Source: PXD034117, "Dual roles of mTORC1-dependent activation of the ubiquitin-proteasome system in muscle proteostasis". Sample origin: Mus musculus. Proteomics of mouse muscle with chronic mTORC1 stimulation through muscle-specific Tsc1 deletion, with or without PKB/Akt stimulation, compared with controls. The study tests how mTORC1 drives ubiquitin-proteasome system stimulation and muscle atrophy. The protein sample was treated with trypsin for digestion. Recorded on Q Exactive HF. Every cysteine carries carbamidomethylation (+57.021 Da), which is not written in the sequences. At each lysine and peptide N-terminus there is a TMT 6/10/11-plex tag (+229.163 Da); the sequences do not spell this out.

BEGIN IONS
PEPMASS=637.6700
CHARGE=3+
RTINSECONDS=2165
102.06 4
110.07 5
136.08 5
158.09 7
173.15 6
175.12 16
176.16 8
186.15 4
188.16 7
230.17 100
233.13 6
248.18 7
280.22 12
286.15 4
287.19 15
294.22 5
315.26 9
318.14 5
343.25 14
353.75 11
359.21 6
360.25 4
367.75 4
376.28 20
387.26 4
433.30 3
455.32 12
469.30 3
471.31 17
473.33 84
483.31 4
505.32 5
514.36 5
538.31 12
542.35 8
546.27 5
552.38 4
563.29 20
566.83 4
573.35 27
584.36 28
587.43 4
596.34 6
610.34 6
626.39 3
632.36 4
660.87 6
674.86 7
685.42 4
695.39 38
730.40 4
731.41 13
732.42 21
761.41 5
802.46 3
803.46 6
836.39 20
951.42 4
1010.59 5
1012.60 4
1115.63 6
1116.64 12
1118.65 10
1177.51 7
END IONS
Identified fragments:
175.12  y1
563.29  y5
836.39  y8
951.42  y9
1177.51  y11
587.43  b1
294.22  b1(2+)
367.75  b2(2+)
538.31  b5(2+)
566.83  b6(2+)
610.34  b7(2+)
674.86  b8(2+)
158.09  y1-NH3
286.15  y3-NH3
546.27  y5-NH3
102.06  imm. E
136.08  imm. Y
230.17  whole tag
Possible peptides:
1. KFPEDGSEPYGAR, probability 90%
Chemical formula: C80[13C]8H133N19[15N]2O26
Monoisotopic mass: 1909.9940 Da
Error: -3.0 ppm
Share of listed intensity explained: 32%
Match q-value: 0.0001
Observed mass: 1909.988 Da